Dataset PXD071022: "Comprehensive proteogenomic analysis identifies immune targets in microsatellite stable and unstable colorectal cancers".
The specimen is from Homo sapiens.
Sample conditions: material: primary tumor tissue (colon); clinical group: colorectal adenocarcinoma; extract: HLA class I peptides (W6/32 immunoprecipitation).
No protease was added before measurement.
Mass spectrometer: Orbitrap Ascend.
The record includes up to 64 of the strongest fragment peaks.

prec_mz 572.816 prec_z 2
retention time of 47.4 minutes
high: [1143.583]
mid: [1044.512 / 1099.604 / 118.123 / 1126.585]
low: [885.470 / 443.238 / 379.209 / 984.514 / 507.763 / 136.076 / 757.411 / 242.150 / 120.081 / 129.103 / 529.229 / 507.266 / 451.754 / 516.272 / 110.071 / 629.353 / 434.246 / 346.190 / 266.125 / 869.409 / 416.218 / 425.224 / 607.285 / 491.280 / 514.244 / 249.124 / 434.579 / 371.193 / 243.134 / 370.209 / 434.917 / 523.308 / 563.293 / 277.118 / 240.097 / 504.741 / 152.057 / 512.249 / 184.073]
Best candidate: HQLHLQQQL (prob. 80%); alternatively HHQILQQQI (prob. 10%)
More than one sequence is compatible with the scan.
Fragment ions (top candidate): b2+ +HQ at 266.13, b3+ +L at 379.21, b4+ +H at 516.27, b5+ +L at 629.35, b6+ +Q at 757.41, b7+ +Q at 885.47, b7++ at 443.24, b8++ +Q at 507.27, y2-H2O+ at 242.15, y2-NH3+ at 243.13, y3-H2O+ at 370.21, y3-NH3+ at 371.19, H immonium at 110.07